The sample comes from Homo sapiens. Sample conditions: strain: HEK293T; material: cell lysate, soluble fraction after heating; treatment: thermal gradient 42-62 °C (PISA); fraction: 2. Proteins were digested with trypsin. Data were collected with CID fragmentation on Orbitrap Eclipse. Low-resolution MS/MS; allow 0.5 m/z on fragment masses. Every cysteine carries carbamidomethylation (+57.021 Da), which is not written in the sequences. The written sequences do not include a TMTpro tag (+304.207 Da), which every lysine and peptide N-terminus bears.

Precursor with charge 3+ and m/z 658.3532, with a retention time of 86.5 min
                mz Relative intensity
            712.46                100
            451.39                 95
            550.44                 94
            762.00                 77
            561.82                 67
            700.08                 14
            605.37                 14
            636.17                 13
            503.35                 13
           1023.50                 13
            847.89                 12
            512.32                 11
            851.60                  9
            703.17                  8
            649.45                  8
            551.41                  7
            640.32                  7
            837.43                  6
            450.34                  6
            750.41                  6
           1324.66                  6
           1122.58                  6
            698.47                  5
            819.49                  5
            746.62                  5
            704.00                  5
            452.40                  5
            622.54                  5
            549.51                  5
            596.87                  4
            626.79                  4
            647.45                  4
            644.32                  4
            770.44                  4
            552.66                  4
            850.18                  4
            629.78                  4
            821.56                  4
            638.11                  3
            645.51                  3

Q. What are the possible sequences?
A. DSDQSWVSDVVK
Reliability: secure

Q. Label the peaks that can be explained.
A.
| m/z | ion |
|---|---|
| 451.39 | y1 |
| 452.40 | y1 isotope |
| 503.35 | b6-18^2+ |
| 512.32 | b6^2+ |
| 550.44 | y2 |
| 551.41 | y2 isotope |
| 561.82 | b7^2+ |
| 605.37 | b8^2+ |
| 649.45 | y3 |
| 712.46 | b10^2+ |
| 750.41 | b4 |
| 762.00 | b11^2+ |
| 819.49 | b5-18 |
| 837.43 | b5 |
| 851.60 | y5 |
| 1023.50 | b6 |
| 1122.58 | b7 |
| 1324.66 | b9 |

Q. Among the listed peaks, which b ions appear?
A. b4, b5, b6, b7, b8, b9, b10 and b11.